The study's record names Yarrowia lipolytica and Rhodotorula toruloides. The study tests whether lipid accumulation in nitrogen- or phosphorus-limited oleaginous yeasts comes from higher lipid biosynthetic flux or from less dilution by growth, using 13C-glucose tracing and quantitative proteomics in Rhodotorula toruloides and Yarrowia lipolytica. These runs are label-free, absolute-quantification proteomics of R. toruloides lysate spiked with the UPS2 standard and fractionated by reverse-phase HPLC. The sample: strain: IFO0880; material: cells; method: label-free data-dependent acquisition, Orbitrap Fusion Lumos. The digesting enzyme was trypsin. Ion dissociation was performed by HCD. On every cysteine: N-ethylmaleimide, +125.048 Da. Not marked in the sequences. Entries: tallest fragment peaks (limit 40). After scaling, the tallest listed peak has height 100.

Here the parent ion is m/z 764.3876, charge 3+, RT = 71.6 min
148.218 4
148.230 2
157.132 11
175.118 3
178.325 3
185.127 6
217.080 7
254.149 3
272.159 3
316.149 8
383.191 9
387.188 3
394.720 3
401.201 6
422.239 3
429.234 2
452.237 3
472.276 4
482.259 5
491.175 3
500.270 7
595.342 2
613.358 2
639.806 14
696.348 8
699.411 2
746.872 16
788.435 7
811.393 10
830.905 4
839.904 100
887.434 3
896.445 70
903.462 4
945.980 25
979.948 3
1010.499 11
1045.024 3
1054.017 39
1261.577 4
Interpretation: ALSEVLGETLPYDDTGALRDR (uncertain, 50%); ALSEVLGETLPYDDTGAIRDR (uncertain, 50%)
What each peak is, taking the likeliest candidate: 839.904 [y15(2+)], 896.445 [y16(2+)], 1054.017 [y19(2+)], 945.980 [y17(2+)], 746.872 [y13(2+)], 639.806 [y11(2+)], 1010.499 [y18(2+)], 157.132 [a2], 811.393 [y14(2+)], 383.191 [b4-18], 696.348 [y12(2+)], 316.149 [int SEV], 500.270 [b5], 788.435 [y7], 217.080 [int SE], 185.127 [b2], 401.201 [b4], 482.259 [b5-18], 903.462 [y8], 1261.577 [y11-17], 830.905 [y15-18(2+)], 472.276 [a5], 272.159 [b3], 491.175 [int PYDD], 175.118 [y1], 394.720 [y7(2+)], 887.434 [y16-18(2+)], 254.149 [b3-18], 452.237 [y8(2+)], 613.358 [b6], 429.234 [int LSEV], 595.342 [b6-18]